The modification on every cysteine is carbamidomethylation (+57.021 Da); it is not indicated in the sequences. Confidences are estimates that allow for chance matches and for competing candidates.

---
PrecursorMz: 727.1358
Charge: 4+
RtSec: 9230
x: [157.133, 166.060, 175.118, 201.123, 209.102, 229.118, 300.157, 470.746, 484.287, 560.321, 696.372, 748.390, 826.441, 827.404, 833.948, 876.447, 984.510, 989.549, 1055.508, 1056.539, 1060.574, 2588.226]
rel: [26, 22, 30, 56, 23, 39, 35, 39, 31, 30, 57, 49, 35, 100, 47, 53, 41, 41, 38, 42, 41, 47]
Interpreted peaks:
- 827.404: b7
- 696.372: b6
- 201.123: int. LD-CO
- 876.447: y8
- 748.390: y7
- 833.948: y16^2
- 989.549: y9
- 1060.574: y10
- 229.118: int. LD
- 470.746: b8^2
- 1055.508: b9
- 300.157: int. LDA
- 484.287: b4
- 560.321: y5
- 175.118: y1
- 209.102: int. HA
Putative IDs:
1. LRDVPDMLDALAEVGLHAIQTSGNTIR (prob. 90%)
Modified residues: none | Formula: C124H209N37O41S | Calculated monoisotopic mass: 2904.5127 Da | Share of listed intensity explained: 77% | Backbone bonds with an ion: 12 of 26 | Protein: Sulfite reductase, putative (SPO2634, Q5LQ62) | Position in protein: 98-124 | Observed mass: 2904.514 Da

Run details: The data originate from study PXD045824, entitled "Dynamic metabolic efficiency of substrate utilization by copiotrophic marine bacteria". Species in the dataset: Alteromonas macleodii and Ruegeria pomeroyi DSS-3. Proteolysis was carried out with trypsin. Mass spectrometer: Orbitrap Fusion.